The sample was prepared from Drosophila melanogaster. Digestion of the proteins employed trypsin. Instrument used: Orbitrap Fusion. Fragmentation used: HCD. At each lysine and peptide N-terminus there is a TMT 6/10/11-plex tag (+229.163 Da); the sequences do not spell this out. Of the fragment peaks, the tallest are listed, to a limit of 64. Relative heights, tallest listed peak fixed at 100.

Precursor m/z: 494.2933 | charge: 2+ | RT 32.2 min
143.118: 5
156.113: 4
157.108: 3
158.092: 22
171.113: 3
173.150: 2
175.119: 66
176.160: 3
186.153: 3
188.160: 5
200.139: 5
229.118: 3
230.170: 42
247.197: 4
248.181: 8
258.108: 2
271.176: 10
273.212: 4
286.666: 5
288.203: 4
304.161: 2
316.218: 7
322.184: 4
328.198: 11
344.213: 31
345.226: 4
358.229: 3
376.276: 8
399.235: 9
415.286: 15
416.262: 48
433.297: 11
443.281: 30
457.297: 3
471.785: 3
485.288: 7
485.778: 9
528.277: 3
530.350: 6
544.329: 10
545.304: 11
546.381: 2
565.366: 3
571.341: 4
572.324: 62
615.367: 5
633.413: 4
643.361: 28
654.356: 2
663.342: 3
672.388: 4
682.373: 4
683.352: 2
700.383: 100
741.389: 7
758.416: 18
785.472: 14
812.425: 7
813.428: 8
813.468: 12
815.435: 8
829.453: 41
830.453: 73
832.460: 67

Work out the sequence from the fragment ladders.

Precursor m/z 494.2933, charge 2+, neutral mass 986.572 Da.

In the y series, reading runs from the C-terminus and begins at water plus a proton (19.018):
y1 175.119: +156.101 = R
y2 288.203: +113.084 = L/I
y3 345.226: +57.023 = G
y4 416.262: +71.036 = A
y5 545.304: +129.042 = E
From the last y ion to the intact peptide (MH+): 442.28 = a gap that fits G + R, or N + V, after taking off the terminal +229.16 (order open)

b ladder as read from the N-terminus, with a proton (1.007) as the base:
b1 344.213: +343.206 = N with the terminal +229.16
b2 443.281: +99.068 = V
b3 572.324: +129.043 = E
b4 643.361: +71.037 = A
b5 700.383: +57.022 = G
b6 813.468: +113.085 = L/I
Remaining mass between the last b ion and MH+ - H2O: 156.10 = R

Calculated mass 986.571 Da; matched peptide NVEAGLR. The steps do not tell L from I, so the letters chosen there are not shown by the ladders.

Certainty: 0.99
Fragment annotation: b5 at 700.383, y1 at 175.119, b3 at 572.324, y4 at 416.262, tag ion at 230.170, b1 at 344.213, b2 at 443.281, b4 at 643.361, y1-17 at 158.092, a2 at 415.286, a6 at 785.472, b6 at 813.468, y5 at 545.304, y3-17 at 328.198, a3 at 544.329, y2-17 at 271.176, y4-17 at 399.235, p-17^2 at 485.778, a1 at 316.218, p-18^2 at 485.288, int GL-28 at 143.118, a4 at 615.367, y2 at 288.203, a5 at 672.388, y3 at 345.226, b5-18 at 682.373, int VE at 229.118, int GL at 171.113, y5-17 at 528.277, y1-18 at 157.108, b5-17 at 683.352, int EAG at 258.108